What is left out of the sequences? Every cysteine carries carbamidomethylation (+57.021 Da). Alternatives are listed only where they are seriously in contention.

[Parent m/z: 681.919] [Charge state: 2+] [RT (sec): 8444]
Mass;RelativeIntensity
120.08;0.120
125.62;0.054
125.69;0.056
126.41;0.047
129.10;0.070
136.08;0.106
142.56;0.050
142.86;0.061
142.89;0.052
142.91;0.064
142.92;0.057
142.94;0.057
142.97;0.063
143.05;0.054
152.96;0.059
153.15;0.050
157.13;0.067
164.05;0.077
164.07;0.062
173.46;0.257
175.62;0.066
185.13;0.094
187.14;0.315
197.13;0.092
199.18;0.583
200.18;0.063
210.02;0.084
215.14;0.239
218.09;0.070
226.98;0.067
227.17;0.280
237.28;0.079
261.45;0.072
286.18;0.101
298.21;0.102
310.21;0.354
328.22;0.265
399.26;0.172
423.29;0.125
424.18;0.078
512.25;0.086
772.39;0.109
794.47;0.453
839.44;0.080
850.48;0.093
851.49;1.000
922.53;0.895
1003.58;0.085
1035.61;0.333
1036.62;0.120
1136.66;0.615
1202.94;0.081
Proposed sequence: IITLAGPTNAIFK(+4.03) (prob. 99%)
Modifications: a SILAC label on K13
Explained intensity: 72%
Cleavages seen: 6 of 12
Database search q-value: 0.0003
Protein match: Poly(rC)-binding protein 2 (PCBP2, Q15366)
Residues: 58-70
Measured neutral mass: 1361.823 Da
Order taken from the database: P7-I11, F12-K13
Assigned peaks:
298.21 y2
794.47 y7
851.49 y8
922.53 y9
1035.61 y10
1136.66 y11
227.17 b2
328.22 b3
310.21 b3-18
423.29 b4-18
199.18 a2
157.13 int(LA-28)
185.13 int(LA)
187.14 int(IT-28)
197.13 int(IT-18)
215.14 int(IT)
286.18 int(TLA)
399.26 int(ITLA)
120.08 F immonium
200.18 a2+i

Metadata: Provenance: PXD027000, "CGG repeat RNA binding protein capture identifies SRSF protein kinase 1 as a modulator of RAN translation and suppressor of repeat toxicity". Derived from Homo sapiens. The sample: strain: HEK293T; material: cells; extract: FLAG pull-down of PP7-tagged RNA. enzyme=trypsin. Fragment spectra were generated by HCD and measured on Orbitrap Fusion.